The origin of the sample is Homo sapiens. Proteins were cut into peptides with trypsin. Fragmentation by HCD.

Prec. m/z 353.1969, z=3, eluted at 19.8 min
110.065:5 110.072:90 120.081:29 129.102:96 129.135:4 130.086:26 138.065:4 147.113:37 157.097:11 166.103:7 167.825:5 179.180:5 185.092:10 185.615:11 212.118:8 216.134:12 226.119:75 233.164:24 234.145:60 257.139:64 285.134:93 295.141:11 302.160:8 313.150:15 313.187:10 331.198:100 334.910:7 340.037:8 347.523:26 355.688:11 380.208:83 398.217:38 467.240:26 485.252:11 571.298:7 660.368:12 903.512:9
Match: HFISNKPSK
Chance of being right: 0.99
Elemental formula: C48H76N14O13
Calculated mass: 1056.5716 Da
Observed mass: 1056.569 Da
Residues whose order the peaks leave open: H1-F2, N5-K6
Fragment matches: 110.072: immonium H; 120.081: immonium F; 129.102: y1-H2O+; 130.086: y1-NH3+; 147.113: y1+; 157.097: y3-H2O++; 166.103: y3++; 185.092: internal PS; 216.134: y2-H2O+; 234.145: y2+; 257.139: a2+; 285.134: b2+; 313.187: y3-H2O+; 331.198: y3+; 347.523: precursor-NH3+++; 355.688: b6-NH3++; 380.208: b3-H2O+; 398.217: b3+; 467.240: b4-H2O+; 485.252: b4+; 660.368: y6+